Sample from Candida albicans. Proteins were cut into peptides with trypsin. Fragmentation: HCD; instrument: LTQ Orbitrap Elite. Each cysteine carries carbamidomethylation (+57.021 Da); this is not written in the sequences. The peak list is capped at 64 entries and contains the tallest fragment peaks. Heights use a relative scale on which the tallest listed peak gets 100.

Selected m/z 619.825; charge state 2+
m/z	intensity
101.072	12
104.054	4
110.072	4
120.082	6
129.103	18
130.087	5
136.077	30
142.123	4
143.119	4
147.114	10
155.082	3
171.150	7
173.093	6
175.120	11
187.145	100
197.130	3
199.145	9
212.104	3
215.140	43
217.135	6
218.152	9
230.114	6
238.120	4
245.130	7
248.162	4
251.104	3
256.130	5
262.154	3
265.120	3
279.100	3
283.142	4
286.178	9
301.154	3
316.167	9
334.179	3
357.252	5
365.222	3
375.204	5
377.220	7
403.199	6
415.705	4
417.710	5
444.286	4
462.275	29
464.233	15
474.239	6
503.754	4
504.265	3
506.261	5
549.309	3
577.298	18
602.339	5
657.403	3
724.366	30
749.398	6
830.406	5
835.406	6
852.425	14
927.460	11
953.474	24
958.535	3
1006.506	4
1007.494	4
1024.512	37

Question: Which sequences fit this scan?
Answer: TLATQFAETTR
P(correct): 0.99

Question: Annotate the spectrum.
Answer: 101.072 immonium Q, 120.082 immonium F, 155.082 int(AT-H2O), 173.093 int(AT), 175.120 y1, 187.145 a2, 197.130 b2-H2O, 212.104 int(TQ-H2O), 215.140 b2, 230.114 int(TQ), 283.142 int(ATQ-H2O), 286.178 b3, 301.154 int(ATQ), 377.220 y3, 417.710 y7-H2O^2+, 503.754 y9-H2O^2+, 506.261 y4, 577.298 y5, 724.366 y6, 835.406 y7-NH3, 852.425 y7, 953.474 y8, 1006.506 y9-H2O, 1007.494 y9-NH3, 1024.512 y9

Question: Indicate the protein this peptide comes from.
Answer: Complex 1 LYR protein domain-containing protein (CAALFM_C100700WA, Q5ABD5), residues 2 to 12.